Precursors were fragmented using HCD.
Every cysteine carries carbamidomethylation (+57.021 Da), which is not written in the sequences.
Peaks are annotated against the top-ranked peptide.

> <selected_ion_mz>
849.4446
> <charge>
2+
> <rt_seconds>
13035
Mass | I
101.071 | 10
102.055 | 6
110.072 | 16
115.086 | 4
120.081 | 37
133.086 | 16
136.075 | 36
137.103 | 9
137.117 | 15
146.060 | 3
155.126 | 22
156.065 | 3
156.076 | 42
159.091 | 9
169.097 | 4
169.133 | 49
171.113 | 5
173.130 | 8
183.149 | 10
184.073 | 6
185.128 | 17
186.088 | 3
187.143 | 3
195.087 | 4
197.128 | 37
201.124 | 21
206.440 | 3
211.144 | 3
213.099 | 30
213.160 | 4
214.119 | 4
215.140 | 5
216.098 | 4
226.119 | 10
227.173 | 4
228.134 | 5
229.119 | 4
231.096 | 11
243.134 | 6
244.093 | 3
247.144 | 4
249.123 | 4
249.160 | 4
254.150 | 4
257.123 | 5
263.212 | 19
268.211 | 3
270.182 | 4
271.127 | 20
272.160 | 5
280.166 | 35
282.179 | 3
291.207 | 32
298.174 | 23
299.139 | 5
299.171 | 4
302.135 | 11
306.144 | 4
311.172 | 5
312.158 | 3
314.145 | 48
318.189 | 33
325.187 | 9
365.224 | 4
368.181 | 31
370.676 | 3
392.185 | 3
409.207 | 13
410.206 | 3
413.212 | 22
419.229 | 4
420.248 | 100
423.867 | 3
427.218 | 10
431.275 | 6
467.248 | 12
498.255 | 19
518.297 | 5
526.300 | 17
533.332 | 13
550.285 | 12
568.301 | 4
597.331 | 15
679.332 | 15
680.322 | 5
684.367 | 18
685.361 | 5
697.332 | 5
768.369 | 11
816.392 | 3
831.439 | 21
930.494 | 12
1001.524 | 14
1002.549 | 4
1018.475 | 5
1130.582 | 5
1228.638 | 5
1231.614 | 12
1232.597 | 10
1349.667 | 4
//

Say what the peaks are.
156.08 is y1 +H, 213.10 is y2 +G, 314.15 is y3 +T, 413.21 is y4 +V, 526.30 is y5 +L, 597.33 is y6 +A, 684.37 is y7 +S, 831.44 is y8 +F, 930.49 is y9 +V, 1001.52 is y10 +A, 1130.58 is y11 +E, 1231.61 is y12 +T, 271.13 is b2 +(+42.01)-DL, 368.18 is b3 +P, 467.25 is b4 +V, 568.30 is b5 +T, 697.33 is b6 +E, 768.37 is b7 +A, 195.09 is y2-H2O, 550.29 is b5-H2O, 679.33 is b6-H2O, 243.13 is a2, 254.15 is int. SAL-H2O, 272.16 is int. SAL, 280.17 is int. PVT-H2O, 298.17 is int. PVT, 302.14 is int. TEA, 306.14 is int. FSA, 419.23 is int. FSAL, 427.22 is int. PVTE, 498.26 is int. PVTEA, 102.06 is Imm-E, 110.07 is Imm-H, 120.08 is Imm-F

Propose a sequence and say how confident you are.
#1 (+42.01)-DLPVTEAVFSALVTGH, 99%

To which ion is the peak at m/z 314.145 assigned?
m/z: 314.145 | Ion: y3 | Description: the last 3 residues (TGH), charge 1+